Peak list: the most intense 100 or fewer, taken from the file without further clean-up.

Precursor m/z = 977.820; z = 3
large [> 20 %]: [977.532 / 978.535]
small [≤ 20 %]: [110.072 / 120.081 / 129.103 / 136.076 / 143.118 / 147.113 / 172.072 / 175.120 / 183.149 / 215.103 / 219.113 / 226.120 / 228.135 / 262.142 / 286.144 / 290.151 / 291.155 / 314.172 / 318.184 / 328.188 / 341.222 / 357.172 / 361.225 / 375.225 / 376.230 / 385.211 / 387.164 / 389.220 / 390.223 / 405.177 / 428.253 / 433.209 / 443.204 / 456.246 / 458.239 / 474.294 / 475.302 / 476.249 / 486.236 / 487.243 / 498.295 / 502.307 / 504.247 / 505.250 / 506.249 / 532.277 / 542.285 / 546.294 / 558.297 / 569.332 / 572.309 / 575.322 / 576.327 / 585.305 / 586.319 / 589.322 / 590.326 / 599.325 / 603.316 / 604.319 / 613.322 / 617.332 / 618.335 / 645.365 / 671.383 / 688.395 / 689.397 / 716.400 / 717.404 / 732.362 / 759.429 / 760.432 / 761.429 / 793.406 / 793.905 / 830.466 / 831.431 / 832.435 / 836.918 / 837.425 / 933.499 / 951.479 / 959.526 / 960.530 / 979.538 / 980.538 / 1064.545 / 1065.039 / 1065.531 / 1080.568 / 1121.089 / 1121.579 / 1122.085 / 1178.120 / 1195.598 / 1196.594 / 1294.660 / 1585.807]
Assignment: NGNEYLINLIDSPGHVDFSSEVTAALR
Probability: 90%
Alternatives: none
Modified residues: none; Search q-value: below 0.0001; Order not fixed by the main ion series: N1-G2, N3-L6, N8-D11, P13-H15, E21-L26
Assignments: 110.07 H immonium, 120.08 F immonium, 136.08 Y immonium, 172.07 b2, 175.12 y1, 532.28 y10-NH3^2, 759.43 y7, 760.43 y7 isotope, 761.43 y7 2nd isotope, 793.41 y15^2, 793.91 y15^2 isotope, 836.92 y16^2, 837.43 y16^2 isotope, 933.50 y9, 1064.55 y20^2, 1065.04 y20^2 isotope, 1080.57 y10, 1121.09 y21^2, 1195.60 y11, 1196.59 y11 isotope, 1294.66 y12, 1585.81 y15

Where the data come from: The proteins underwent trypsin digestion. Tandem mass spectra were obtained by HCD.